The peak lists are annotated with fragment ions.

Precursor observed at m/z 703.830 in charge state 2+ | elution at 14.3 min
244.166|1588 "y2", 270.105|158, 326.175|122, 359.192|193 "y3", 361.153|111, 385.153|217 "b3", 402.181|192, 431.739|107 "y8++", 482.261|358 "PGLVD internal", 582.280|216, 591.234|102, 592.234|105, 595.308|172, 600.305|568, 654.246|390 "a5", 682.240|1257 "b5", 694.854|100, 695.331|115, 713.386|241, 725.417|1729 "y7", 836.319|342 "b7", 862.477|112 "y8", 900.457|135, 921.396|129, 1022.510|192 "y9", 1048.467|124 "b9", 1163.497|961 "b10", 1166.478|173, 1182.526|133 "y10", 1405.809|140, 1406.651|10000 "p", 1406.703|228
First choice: (pyro)-QIC(cam)C(cam)HPGLVDPK (almost certain, 99%)
Modified residues: cyclisation to pyroglutamate on the N-terminus, carbamidomethylation on C3 and carbamidomethylation on C4
Molecular formula: C60H95N17O18S2
Theoretical neutral mass: 1405.6482 Da
Matched intensity: 85%
Taxon: Akkermansia muciniphila
Measured neutral mass: 1405.645 Da
Order not shown by the fragments: Q1-I2, P6-G7, L8-V9, P11-K12

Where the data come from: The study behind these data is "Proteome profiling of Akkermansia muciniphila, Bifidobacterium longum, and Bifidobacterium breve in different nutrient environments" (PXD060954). The sample material stems from Akkermansia muciniphila ATCC BAA-835. Protease used: trypsin. Note that the instrument was timsTOF Pro.